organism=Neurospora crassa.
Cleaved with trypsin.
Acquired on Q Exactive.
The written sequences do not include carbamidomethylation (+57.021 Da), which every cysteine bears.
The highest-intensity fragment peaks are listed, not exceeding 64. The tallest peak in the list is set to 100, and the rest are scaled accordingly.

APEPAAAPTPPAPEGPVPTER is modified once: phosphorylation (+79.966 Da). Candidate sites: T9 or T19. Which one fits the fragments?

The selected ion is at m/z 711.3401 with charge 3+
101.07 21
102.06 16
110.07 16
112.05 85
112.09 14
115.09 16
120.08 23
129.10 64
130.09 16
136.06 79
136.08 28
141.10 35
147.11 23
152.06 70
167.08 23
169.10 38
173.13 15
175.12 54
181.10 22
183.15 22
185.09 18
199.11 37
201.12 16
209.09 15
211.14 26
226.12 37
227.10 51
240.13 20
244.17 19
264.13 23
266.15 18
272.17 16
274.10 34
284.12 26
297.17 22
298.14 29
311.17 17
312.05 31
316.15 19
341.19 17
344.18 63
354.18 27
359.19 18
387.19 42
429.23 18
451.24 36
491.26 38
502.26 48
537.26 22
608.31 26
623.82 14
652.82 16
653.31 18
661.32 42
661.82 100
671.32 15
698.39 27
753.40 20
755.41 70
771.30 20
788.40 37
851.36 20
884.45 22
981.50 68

T9 fits y4 at 502.26, y7 at 755.41 and y9 at 981.50; the alternative, T19, fails to. The modification resides on T9; written in full, APEPAAAPT(+79.97)PPAPEGPVPTER.

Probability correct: 99%
Annotation: 102.06 imm. E, 112.09 imm. R-NH3, 141.10 a2, 169.10 b2, 175.12 y1, 240.13 internal PAA, 266.15 internal PPA, 284.12 internal PEG, 298.14 b3, 311.17 internal PAAA, 491.26 y9++, 502.26 y4, 537.26 b6, 608.31 b7, 623.82 y12++, 698.39 y6, 755.41 y7, 788.40 b9-H3PO4, 884.45 y8, 981.50 y9